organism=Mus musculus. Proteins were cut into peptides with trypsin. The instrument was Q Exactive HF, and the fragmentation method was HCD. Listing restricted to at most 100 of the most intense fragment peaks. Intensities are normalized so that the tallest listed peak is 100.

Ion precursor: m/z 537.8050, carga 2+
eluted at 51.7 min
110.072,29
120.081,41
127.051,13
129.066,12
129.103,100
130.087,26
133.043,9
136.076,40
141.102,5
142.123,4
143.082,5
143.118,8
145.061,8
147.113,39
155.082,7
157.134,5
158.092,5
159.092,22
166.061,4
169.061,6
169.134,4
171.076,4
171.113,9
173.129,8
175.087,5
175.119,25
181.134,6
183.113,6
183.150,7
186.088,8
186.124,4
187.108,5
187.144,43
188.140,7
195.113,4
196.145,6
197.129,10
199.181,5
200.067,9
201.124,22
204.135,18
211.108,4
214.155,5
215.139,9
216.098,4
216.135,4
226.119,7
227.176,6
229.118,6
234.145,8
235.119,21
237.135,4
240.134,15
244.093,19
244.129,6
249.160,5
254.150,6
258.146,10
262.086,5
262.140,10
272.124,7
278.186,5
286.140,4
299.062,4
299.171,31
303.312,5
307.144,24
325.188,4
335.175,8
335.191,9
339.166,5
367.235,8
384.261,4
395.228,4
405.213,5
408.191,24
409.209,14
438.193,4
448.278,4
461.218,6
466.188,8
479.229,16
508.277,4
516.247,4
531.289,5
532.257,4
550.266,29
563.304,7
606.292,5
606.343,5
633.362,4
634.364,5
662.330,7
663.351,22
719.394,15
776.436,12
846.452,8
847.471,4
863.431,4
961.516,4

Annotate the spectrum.
147.113 y(1) +K; 307.144 y(2) +C(+57.02); 408.191 y(3) +T; 479.229 y(4) +A; 550.266 y(5) +A; 663.351 y(6) +L; 776.436 y(7) +L; 961.516 y(9) +GQ; 171.113 b(2) +LG; 299.171 b(3) +Q; 129.103 y(1)-H2O; 130.087 y(1)-NH3; 461.218 y(4)-H2O; 532.257 y(5)-H2O; 395.228 b(4)-NH3; 143.118 a(2); 226.119 internal AAT-H2O; 244.129 internal AAT; 133.043 immonium C(cam)

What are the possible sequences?
- LGQLLAATC(+57.02)K [0.99]